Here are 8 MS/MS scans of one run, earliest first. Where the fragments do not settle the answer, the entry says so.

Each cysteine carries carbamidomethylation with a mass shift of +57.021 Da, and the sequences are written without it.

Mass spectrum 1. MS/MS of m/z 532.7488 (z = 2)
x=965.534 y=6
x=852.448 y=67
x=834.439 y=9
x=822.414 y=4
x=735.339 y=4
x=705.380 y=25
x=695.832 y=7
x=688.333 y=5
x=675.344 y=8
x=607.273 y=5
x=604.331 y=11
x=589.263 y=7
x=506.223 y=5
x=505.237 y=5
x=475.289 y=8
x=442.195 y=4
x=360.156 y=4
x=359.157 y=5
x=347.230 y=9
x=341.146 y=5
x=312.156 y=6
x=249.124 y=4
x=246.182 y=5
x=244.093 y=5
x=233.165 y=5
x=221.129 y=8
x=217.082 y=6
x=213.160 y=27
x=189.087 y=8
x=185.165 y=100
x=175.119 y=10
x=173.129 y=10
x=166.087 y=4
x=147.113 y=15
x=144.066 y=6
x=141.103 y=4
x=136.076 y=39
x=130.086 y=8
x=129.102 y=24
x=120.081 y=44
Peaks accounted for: 147.113 y1, 735.339 y7, 217.082 b2, 129.102 y1-18, 130.086 y1-17, 359.157 y7-18(2+), 312.156 b3-18, 189.087 a2, 136.076 immonium Y
Top candidate: DTIAAN(-nh3)GEYK
Conf.: long shot

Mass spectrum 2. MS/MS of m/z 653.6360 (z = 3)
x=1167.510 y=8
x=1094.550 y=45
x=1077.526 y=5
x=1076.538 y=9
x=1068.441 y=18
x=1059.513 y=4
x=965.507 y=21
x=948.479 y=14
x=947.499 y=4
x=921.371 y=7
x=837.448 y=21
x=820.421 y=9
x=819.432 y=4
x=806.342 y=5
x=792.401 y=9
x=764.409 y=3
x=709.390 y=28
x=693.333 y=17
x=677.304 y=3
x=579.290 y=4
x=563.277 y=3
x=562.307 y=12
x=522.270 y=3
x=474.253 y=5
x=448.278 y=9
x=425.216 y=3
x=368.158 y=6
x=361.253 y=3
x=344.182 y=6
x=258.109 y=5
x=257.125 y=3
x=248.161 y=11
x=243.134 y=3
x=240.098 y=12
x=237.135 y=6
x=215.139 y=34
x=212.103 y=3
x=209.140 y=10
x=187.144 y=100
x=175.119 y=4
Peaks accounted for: 175.119 y1, 425.216 y3, 677.304 y5, 806.342 y6, 921.371 y7, 1068.441 y8, 1167.510 y9, 237.135 b2, 522.270 b5, 579.290 b6, 693.333 b7, 792.401 b8, 209.140 a2, 764.409 a8
Top candidate: HVGDLGNVVFDEN(deam)HYSR
Conf.: very likely
Formula: C85H123N25O29 | Precursor error: -2.9 ppm | Share of listed intensity explained: 21% | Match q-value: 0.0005

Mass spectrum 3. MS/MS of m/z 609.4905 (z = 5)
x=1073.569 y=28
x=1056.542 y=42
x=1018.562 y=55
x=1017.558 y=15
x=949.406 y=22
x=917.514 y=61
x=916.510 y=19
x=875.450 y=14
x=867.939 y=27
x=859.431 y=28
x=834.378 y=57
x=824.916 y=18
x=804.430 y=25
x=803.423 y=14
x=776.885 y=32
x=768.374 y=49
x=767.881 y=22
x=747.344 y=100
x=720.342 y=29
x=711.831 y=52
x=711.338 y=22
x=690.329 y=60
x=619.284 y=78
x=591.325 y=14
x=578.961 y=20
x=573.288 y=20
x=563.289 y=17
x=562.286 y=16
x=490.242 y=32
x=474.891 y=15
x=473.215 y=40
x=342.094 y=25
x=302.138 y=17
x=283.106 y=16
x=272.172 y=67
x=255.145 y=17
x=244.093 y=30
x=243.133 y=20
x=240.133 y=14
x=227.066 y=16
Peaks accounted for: 272.172 y2, 490.242 y3, 619.284 y4, 690.329 y5, 747.344 y6, 834.378 y7, 949.406 y8, 720.342 b12(2+), 776.885 b13(2+), 255.145 y2-17, 473.215 y3-17, 240.133 b2-17, 711.338 b12-18(2+), 711.831 b12-17(2+), 767.881 b13-18(2+), 768.374 b13-17(2+), 824.916 b14-17(2+), 867.939 b15-18(2+), 243.133 int EL, 244.093 int DQ, 302.138 int SVD
Top candidate: QKAEVYSHVHMELISVDQDSGAEW(diox)PR
Conf.: toss-up

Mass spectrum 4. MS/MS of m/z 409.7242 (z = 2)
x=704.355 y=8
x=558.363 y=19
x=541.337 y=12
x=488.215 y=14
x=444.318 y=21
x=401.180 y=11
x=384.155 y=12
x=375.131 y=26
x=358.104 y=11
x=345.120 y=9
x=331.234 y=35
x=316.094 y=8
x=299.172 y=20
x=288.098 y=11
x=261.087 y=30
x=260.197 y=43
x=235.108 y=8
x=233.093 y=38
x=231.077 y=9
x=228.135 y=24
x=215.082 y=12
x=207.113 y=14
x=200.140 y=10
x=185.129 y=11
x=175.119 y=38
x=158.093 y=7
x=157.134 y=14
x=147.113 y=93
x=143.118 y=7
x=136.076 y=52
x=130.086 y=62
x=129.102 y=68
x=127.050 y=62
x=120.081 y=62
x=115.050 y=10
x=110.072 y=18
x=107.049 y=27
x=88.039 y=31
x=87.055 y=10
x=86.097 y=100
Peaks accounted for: 147.113 y1, 260.197 y2, 331.234 y3, 444.318 y4, 558.363 y5, 261.087 b2, 375.131 b3, 488.215 b4, 129.102 y1-18, 130.086 y1-17, 541.337 y5-17, 358.104 b3-17, 233.093 a2, 157.134 int LA-28, 185.129 int LA, 200.140 int NL-28, 228.135 int NL, 299.172 int NLA, 86.097 immonium L/I, 87.055 immonium N, 136.076 immonium Y
Top candidate: N(-nh3)YNLALK
Conf.: likely

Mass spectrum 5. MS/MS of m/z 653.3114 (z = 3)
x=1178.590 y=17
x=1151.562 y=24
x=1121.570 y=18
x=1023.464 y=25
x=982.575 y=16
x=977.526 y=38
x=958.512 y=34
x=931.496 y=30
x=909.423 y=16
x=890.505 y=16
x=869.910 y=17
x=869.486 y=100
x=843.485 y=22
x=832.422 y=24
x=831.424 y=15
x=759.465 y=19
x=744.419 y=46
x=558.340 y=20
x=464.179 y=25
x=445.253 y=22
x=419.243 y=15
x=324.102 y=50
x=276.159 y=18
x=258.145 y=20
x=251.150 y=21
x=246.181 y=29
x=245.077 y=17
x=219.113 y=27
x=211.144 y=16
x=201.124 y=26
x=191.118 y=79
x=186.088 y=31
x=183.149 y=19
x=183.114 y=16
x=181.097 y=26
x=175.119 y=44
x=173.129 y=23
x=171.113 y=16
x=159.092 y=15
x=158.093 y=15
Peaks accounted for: 276.159 y2, 909.423 y7, 1023.464 y8, 1151.562 y9, 869.910 y14(2+), 219.113 b2, 258.145 y2-18, 191.118 a2
Top candidate: FADEETIKNFEEEVEK as its M+1 isotope
Conf.: very likely
Formula: C86H129N19O33 | Share of listed intensity explained: 21% | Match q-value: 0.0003

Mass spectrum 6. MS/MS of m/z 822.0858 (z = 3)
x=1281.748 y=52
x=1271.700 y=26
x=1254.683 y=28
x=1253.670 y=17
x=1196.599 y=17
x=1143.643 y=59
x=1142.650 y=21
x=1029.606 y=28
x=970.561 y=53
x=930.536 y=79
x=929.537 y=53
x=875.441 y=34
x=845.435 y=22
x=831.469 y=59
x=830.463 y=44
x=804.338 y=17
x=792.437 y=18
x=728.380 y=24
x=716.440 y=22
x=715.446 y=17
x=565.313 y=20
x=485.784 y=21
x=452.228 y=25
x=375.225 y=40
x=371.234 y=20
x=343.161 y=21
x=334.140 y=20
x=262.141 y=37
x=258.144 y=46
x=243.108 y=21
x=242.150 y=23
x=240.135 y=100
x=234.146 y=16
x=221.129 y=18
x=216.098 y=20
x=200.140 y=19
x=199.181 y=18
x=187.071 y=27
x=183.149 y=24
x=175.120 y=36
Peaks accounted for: 970.561 y9, 485.784 y9(2+), 1281.748 y12, 187.071 b2, 334.140 b3, 200.140 y2-18
Top candidate: DAFSCWNTAKPLTPSNVEILAK as its M+2 isotope
Conf.: toss-up

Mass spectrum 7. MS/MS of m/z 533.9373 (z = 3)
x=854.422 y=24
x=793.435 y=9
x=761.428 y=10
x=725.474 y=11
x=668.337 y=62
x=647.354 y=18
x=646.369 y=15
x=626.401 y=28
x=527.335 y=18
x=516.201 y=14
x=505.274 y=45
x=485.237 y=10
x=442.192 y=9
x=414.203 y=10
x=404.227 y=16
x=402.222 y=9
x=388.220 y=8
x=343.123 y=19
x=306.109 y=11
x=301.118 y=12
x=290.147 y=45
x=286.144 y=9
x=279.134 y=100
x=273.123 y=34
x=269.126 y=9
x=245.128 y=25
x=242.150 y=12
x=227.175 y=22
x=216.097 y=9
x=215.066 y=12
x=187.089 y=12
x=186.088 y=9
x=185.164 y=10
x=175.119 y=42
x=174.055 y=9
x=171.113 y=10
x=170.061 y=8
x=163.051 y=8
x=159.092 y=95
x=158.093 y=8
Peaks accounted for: 175.119 y1, 404.227 y3, 505.274 y4, 668.337 y5, 854.422 y6, 171.113 b2, 242.150 b3, 414.203 b5, 158.093 y1-17, 301.118 int GADG, 159.092 immonium W
Top candidate: IGADGLAFWYTTQR as its M+1 isotope
Conf.: near certain
Formula: C74H107N19O21 | Share of listed intensity explained: 40% | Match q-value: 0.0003

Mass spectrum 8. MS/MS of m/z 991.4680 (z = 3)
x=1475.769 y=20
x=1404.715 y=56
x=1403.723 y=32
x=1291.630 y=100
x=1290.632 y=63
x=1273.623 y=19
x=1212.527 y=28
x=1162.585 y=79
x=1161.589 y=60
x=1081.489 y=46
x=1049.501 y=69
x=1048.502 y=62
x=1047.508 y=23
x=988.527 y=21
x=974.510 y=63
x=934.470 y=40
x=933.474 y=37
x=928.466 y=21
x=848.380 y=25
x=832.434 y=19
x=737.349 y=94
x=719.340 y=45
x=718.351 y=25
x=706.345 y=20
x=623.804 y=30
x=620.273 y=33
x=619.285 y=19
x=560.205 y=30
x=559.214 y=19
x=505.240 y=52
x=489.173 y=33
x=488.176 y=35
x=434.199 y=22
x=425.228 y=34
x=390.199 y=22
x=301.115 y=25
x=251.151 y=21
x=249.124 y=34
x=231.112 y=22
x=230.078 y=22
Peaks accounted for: 390.199 y3, 737.349 y6, 1081.489 y9, 1212.527 y10, 251.151 b2, 505.240 b9(2+), 719.340 y6-18, 848.380 y7-17, 706.345 b13-18(2+)
Top candidate: LHYIGH(ox)SQGATTFFALMSEQPSYNEK
Conf.: long shot
Could also be: LHYIGHSQGATTFFALM(ox)SEQPSYNEK - long shot

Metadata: The biological source of the sample is Bombyx mori. Developmental time course of the silkworm Bombyx mori covering egg, larval, pupal and adult stages, profiled by paired proteomics and 3' RNA-seq from the same whole-animal samples. Five pooled replicates per timepoint were measured by label-free single-shot proteomics to characterise stage-specific protein dynamics and compare them with transcripts and with Drosophila melanogaster. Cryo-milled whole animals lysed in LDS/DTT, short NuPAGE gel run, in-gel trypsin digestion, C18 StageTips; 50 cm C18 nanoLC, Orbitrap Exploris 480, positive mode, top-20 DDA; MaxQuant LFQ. Conditions of this sample: material: whole animal; time: egg, freshly laid (white); stage: egg. The digest was prepared with trypsin. Which instrument and fragmentation? Orbitrap Exploris 480 and HCD.